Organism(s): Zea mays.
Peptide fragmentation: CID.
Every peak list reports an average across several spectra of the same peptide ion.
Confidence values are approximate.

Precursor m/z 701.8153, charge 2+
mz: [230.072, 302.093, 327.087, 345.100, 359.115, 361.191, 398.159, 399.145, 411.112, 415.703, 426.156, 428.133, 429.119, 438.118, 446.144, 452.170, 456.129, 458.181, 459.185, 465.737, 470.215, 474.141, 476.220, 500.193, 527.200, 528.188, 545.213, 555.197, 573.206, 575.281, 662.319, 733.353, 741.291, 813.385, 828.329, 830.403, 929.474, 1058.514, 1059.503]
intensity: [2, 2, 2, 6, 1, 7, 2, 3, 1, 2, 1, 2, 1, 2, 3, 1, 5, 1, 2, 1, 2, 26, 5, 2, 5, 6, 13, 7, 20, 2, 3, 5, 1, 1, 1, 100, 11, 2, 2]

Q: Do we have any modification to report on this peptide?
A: No, nothing to report.

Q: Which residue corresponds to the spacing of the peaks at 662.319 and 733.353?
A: The interval measures 71.034 and matches alanine (A), residue mass 71.037.

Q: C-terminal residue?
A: R = arginine.

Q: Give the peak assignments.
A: y2 +WR 361.191 | y3 +D 476.220 | y4 +V 575.281 | y5 +S 662.319 | y6 +A 733.353 | y7 +P 830.403 | y7++ 415.703 | y8 +V 929.474 | y9 +E 1058.514 | b3 +DGG 230.072 | b4 +D 345.100 | b5 +E 474.141 | b6 +V 573.206 | b8 +PA 741.291 | b9 +S 828.329 | y3-NH3 459.185 | y7-NH3 813.385 | b4-H2O 327.087 | b5-H2O 456.129 | b6-H2O 555.197 | a5 446.144 | a6 545.213 | internal GDE 302.093 | internal GGDE 359.115 | internal PASVD 470.215 | y9 M+1 1059.503

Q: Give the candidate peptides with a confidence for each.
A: DGGDEVPASVDWR
Certainty: very high